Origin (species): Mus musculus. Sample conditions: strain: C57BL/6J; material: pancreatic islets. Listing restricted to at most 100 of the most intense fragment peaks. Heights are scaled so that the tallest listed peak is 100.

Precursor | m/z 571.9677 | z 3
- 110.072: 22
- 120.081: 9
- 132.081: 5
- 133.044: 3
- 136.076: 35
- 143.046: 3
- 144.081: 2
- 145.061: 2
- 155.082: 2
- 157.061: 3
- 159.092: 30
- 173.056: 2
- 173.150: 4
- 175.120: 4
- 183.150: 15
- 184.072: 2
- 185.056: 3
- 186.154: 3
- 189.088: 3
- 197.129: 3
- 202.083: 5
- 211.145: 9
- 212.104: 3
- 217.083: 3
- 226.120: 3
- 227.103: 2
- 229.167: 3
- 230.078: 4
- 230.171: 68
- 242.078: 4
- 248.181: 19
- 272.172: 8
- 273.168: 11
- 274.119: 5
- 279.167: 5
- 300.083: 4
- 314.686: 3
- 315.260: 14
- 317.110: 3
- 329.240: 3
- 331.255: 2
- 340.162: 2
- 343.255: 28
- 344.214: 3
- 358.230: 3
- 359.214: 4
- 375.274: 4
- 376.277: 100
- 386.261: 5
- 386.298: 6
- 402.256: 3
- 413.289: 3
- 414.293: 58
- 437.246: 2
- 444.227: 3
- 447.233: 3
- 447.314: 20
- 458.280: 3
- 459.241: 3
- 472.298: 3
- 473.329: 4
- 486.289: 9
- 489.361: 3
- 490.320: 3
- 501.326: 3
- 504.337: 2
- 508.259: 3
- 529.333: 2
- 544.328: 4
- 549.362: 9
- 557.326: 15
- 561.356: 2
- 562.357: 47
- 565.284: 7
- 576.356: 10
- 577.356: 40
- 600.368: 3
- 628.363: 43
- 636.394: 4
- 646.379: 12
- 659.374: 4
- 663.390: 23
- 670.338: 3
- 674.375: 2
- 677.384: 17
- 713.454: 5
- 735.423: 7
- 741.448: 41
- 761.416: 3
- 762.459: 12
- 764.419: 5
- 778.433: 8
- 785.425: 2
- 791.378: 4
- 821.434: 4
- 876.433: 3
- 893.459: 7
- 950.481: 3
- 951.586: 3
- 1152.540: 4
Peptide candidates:
* (tmt)-IAYSNN(deam)GSDWK(tmt): firm, 98%
Modifications: a TMT 6/10/11-plex tag on the N-terminus, deamidation on N6 and a TMT 6/10/11-plex tag on K11
Chemical formula: C71[13C]8H118N16[15N]2O24
Bonds covered: 9 of 10
Precursor neutral mass: 1712.881 Da
Stretches of unproven order: S4-N5
Peak annotations: 376.277 y1; 562.357 y2; 677.384 y3; 764.419 y4; 821.434 y5; 343.255 b1; 414.293 b2; 577.356 b3; 778.433 b5; 893.459 b6; 950.481 b7; 1152.540 b9; 273.168 y2-NH3(2+); 659.374 y3-H2O; 646.379 b4-H2O; 876.433 b6-NH3; 315.260 a1; 386.298 a2; 549.362 a3; 145.061 GS internal; 173.056 N(deam)G internal; 184.072 SN-H2O internal; 202.083 SN internal; 230.078 NN(deam) internal; 317.110 SNN(deam) internal; 136.076 imm. Y; 159.092 imm. W; 230.171 intact tag